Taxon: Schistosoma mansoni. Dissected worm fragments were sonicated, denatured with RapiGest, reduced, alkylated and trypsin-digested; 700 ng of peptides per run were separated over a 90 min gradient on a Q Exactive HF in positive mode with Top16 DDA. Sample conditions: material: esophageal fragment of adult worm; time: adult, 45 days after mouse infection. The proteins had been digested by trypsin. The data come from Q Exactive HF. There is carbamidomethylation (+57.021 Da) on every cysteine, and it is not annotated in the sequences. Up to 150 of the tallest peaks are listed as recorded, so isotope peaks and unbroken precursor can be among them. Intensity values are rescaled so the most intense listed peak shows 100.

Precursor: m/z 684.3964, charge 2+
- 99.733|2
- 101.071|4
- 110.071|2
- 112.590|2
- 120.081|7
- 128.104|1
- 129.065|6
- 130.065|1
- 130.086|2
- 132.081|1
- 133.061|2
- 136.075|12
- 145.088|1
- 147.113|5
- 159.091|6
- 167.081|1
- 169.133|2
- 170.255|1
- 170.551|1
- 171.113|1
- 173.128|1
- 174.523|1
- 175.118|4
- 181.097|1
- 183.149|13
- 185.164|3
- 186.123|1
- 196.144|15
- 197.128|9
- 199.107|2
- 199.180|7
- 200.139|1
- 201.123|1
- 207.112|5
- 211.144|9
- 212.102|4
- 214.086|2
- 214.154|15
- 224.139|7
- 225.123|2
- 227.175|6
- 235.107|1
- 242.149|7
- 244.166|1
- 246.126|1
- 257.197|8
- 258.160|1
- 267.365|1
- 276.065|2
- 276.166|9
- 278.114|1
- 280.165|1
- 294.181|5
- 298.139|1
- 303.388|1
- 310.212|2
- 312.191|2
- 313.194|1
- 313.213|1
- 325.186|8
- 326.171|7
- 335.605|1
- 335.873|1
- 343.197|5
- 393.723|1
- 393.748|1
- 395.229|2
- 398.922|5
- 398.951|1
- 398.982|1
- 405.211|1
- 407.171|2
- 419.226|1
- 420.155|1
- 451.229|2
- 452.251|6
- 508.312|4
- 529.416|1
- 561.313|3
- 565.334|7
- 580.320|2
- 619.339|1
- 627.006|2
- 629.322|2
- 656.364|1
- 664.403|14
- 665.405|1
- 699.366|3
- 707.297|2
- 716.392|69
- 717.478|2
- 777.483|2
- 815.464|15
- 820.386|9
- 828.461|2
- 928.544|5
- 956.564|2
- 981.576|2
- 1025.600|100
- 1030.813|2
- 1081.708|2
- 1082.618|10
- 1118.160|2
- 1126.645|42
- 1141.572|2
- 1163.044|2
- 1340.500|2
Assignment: QITPIVPTIETR, high, 99%
Backbone bonds with an ion: 9 of 11
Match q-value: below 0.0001
Neutral mass: 1366.778 Da
Order not shown by the fragments: Q1-I2, T8-I9
Fragment ions: 101.071 a(1), 169.133 int VP-CO, 171.113 int TP-CO, 175.118 y(1), 181.097 int TP-H2O, 183.149 int PI-CO, 197.128 int VP, 199.107 int TP, 211.144 int PI, 214.154 a(2), 224.139 b(2)-H2O, 225.123 b(2)-NH3, 242.149 b(2), 276.166 y(2), 310.212 int PIV, 312.191 int ITP, 313.194 int ITP iso1, 325.186 b(3)-H2O, 326.171 b(3)-NH3, 343.197 b(3), 405.211 y(3), 508.312 int PIVPT, 619.339 y(5), 699.366 y(6)-NH3, 716.392 y(6), 815.464 y(7), 928.544 y(8), 1025.600 y(9), 1126.645 y(10)
Likely also present: YANKDDLPNQNIVIGTFK/3 at m/z 684.02, with 147.113 y(1), 235.107 b(2), 294.181 y(2), 395.229 y(3), 452.251 y(4), 565.334 y(5), 664.403 y(6), 707.297 b(6), 777.483 y(7), 820.386 b(7)